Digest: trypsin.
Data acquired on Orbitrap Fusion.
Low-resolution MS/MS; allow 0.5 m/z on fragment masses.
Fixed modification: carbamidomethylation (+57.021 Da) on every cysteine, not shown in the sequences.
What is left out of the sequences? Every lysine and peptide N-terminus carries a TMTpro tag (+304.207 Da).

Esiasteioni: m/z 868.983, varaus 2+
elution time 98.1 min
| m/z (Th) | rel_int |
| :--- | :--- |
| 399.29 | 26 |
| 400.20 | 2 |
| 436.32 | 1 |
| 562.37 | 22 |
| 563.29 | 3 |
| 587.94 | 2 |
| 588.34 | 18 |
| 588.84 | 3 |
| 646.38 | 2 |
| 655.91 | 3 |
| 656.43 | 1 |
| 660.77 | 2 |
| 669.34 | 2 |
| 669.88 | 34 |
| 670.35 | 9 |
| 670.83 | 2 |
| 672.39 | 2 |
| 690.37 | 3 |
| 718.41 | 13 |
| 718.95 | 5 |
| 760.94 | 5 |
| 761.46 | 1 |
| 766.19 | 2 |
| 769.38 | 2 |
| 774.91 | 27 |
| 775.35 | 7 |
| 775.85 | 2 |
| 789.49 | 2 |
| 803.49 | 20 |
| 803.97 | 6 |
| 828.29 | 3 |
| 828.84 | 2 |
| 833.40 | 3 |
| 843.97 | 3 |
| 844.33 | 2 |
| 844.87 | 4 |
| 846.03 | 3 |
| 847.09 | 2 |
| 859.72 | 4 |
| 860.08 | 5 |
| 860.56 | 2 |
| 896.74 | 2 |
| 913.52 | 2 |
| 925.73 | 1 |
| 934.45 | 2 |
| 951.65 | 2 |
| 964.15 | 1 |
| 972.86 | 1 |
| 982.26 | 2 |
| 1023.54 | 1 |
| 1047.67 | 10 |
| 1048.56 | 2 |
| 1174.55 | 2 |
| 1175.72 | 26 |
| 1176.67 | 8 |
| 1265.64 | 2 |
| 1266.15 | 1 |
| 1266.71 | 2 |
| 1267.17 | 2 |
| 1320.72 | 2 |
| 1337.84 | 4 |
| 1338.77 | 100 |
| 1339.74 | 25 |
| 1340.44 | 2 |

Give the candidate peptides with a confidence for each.
#1 HLYDTLQYPIGL (99%)

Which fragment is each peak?
y(4)	399.29
y(4) iso1	400.20
y(5)	562.37
y(5) iso1	563.29
b(7)^2	588.34
b(8)^2	669.88
y(6)-H2O	672.39
b(3)	718.41
b(10)^2	774.91
y(7)	803.49
b(4)	833.40
precursor-H2O^2	860.08
b(5)	934.45
b(6)	1047.67
b(6) iso1	1048.56
b(7)	1175.72
b(7) iso1	1176.67
b(8)	1338.77
b(8) iso1	1339.74